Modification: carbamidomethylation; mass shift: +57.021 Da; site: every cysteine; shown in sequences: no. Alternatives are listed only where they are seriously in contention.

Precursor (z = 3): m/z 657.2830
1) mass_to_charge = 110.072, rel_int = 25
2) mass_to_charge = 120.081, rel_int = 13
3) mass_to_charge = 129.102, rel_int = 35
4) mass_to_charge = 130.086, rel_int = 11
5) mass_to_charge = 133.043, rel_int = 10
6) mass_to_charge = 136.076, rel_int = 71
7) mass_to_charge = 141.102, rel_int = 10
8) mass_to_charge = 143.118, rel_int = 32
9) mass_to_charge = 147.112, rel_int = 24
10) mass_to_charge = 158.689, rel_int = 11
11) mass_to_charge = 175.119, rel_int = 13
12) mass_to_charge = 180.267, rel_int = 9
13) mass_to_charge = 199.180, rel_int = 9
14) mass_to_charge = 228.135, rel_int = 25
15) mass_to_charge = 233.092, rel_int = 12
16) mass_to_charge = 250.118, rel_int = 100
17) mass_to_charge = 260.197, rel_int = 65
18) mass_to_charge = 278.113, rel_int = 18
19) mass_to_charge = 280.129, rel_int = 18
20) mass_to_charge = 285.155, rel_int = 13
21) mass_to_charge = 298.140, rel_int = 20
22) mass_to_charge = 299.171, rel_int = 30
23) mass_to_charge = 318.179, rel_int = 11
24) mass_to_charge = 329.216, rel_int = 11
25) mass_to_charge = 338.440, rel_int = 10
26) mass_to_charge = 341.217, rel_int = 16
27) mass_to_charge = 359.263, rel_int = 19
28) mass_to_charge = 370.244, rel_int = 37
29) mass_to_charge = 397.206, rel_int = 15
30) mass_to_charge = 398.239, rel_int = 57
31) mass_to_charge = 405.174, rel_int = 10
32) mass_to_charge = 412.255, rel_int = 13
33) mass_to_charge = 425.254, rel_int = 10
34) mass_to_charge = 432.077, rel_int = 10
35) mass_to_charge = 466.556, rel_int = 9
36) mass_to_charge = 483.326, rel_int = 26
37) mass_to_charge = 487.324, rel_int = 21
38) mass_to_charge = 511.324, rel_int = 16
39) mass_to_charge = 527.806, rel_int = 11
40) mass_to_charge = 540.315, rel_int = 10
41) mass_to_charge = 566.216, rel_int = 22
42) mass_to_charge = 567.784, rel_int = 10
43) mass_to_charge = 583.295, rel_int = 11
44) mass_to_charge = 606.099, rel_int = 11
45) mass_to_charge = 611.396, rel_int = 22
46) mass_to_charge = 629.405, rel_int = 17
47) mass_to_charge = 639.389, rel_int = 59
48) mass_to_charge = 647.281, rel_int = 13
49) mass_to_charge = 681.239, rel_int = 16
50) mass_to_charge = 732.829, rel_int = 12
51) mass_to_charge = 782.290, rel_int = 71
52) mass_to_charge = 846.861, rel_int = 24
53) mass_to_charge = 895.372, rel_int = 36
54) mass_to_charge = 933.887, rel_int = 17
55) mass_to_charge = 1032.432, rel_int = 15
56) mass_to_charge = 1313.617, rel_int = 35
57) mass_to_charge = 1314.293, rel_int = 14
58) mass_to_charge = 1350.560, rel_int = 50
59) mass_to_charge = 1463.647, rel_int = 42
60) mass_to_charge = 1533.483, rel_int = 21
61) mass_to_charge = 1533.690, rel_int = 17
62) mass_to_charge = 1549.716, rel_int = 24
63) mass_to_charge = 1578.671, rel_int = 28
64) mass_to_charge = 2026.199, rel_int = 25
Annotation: imm H 110.072, imm F 120.081, imm C(cam) 133.043, imm Y 136.076, y(1) 175.119, a(2) 250.118, b(2) 278.113, internal-LGF 318.179, y(4) 566.216, y(10) 2+ 647.281, y(5) 681.239, y(6) 782.290, y(14) 2+ 846.861, y(7) 895.372, y(8) 1032.432, y(11) 1350.560, y(12) 1463.647, y(13) 1578.671
Possible peptides:
1. NYNDLGFNHITDACCR (almost certain)
Chemical formula: C81H120N26O28S2 | Monoisotopic mass: 1968.8207 Da | Matched intensity: 38% | Bond coverage: 11 of 15 | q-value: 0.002 | Protein match: Phospholipase A2 (LOC724436, A0A7M7LKE8) | Species: Apis mellifera | Precursor neutral mass: 1968.827 Da | Order not shown by the fragments: N1-Y2, F7-N8, A13-C15

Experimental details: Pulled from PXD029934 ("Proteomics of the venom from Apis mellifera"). Sample: Apis mellifera. Conditions of this sample: material: crude venom. The proteins were cleaved with trypsin. Which instrument? Q Exactive HF-X.